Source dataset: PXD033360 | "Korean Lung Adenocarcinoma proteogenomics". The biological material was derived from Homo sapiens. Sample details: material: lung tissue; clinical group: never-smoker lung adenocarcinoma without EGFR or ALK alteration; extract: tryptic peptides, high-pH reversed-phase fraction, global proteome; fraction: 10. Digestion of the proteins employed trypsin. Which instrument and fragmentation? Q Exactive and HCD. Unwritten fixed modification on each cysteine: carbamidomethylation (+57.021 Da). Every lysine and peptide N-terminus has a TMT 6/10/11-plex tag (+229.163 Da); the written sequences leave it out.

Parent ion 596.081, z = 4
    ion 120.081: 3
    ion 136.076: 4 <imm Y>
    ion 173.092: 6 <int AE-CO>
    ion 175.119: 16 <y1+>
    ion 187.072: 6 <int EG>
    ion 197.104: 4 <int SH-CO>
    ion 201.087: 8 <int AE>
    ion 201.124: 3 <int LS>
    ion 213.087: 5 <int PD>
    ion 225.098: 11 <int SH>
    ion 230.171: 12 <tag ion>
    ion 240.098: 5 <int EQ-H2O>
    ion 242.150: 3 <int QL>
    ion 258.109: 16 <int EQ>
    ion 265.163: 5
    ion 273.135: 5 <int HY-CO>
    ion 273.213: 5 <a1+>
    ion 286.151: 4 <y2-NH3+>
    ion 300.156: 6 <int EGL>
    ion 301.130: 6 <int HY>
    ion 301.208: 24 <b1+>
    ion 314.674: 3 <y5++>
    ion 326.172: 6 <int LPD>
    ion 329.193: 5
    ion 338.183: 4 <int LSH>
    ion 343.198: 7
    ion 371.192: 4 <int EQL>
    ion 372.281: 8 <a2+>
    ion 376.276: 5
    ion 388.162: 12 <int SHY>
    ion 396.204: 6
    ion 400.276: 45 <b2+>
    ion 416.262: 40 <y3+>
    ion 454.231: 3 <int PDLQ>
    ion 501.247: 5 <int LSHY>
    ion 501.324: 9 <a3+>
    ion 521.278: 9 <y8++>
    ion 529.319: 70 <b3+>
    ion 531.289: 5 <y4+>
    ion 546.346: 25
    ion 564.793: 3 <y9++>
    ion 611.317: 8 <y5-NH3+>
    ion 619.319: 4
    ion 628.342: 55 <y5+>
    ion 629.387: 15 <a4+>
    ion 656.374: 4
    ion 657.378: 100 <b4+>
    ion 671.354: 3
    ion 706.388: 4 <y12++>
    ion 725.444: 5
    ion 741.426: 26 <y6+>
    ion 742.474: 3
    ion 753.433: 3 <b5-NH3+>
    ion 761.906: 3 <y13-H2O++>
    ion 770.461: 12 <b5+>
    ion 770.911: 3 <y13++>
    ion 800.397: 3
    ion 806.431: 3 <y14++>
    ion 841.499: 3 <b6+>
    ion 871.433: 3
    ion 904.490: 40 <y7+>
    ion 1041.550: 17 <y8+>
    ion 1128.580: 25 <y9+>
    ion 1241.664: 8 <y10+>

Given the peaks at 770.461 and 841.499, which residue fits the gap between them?
A residue mass of 71.037, that of alanine (A), matches the observed gap of 71.038.

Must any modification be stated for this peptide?
The answer is no.

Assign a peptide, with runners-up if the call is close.
AVEQLAEGLLSHYLPDLQR [0.99]

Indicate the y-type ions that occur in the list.
y1, y3, y4, y5, y6, y7, y8, y9, y10, y12, y13 and y14.